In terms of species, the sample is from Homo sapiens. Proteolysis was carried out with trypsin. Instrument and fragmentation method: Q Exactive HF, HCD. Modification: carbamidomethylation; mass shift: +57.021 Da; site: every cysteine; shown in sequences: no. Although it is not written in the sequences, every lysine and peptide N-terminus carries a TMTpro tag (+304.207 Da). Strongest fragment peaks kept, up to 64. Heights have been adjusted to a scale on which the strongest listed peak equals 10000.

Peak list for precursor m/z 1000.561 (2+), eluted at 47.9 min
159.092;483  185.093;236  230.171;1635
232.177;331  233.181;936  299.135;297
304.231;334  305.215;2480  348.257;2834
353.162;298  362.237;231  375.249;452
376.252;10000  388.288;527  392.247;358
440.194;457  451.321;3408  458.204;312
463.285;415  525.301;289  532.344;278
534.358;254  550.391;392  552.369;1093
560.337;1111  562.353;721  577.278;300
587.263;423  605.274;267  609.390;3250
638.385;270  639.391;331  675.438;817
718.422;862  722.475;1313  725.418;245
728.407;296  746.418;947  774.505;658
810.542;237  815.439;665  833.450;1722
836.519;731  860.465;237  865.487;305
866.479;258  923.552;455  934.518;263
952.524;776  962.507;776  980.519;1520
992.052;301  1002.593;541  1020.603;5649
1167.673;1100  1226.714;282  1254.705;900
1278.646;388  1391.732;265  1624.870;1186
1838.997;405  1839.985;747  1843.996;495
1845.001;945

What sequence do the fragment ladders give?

At charge 2+, a precursor m/z of 1000.561 gives a neutral mass of 1999.107 Da.

Beginning at water plus a proton (19.018), read the y ions from the C-terminus:
y1 451.321: +432.303 = K(+304.21)
y2 552.369: +101.048 = T
y3 609.390: +57.021 = G
y4 722.475: +113.085 = L/I
y5 836.519: +114.044 = N
y6 923.552: +87.033 = S
y7 1020.603: +97.051 = P
y8 1167.673: +147.070 = F
y9 1254.705: +87.032 = S
y? 1624.870: +370.165 = a gap that this step does not resolve
Remainder from the last y ion to MH+: 375.24 = A with the terminal +304.21

Starting from a proton (1.007), the b series reads from the N-terminus:
b1 376.252: +375.245 = A with the terminal +304.21
b3 560.337: +184.085 = a mass that would fit P + S
b4 746.418: +186.081 = W
b5 833.450: +87.032 = S
b6 980.519: +147.069 = F
b? 1278.646: +298.127 = a gap that this step does not resolve
b? 1391.732: +113.086 = L/I
From the last b ion to the whole peptide (MH+ - H2O): 590.37 = a gap that this step does not resolve

Result: A[gap 184.085]WSFPSNLGTK, incomplete where a mass is shown. Leu and Ile weigh the same, so both are written L.

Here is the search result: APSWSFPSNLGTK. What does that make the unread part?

PS weighs 184.085, for the gap of 184.085.
The whole peptide comes to 1999.102 Da, against 1999.107 measured.

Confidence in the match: 99%
Labelled peaks:
  159.092 immonium W
  185.093 int. PS
  299.135 int. PSN
  305.215 tag ion
  348.257 a1
  376.252 b1
  451.321 y1
  458.204 int. PSWS
  532.344 a3
  534.358 y2-H2O
  552.369 y2
  560.337 b3
  605.274 int. PSWSF
  609.390 y3
  718.422 a4
  722.475 y4
  728.407 b4-H2O
  746.418 b4
  815.439 b5-H2O
  833.450 b5
  836.519 y5
  923.552 y6
  952.524 a6
  962.507 b6-H2O
  980.519 b6
  992.052 parent-NH3^2
  1002.593 y7-H2O
  1020.603 y7
  1167.673 y8
  1254.705 y9
  1278.646 b9
  1391.732 b10
  1624.870 y12